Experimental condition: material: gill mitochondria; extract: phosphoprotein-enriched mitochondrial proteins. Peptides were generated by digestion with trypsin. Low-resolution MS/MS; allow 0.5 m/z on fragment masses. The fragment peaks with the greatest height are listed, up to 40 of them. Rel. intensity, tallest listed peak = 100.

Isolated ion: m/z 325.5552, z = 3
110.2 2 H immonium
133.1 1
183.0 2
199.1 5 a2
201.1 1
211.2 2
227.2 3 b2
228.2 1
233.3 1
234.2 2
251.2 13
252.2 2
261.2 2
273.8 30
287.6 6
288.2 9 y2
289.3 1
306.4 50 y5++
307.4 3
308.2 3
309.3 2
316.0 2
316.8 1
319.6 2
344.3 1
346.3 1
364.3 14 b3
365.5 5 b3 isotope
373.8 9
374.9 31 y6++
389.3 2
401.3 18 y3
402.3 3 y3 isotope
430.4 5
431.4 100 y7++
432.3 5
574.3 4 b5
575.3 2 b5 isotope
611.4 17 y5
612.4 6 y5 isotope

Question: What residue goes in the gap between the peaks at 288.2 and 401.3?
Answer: The spacing of 113.1 matches leucine or isoleucine (L/I), whose residue mass is 113.1.

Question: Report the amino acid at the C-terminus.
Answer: R, that is, arginine.

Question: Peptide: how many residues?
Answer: A total of 8 residues.

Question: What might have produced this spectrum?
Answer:
1. LLHPIILR (prob. 0.99)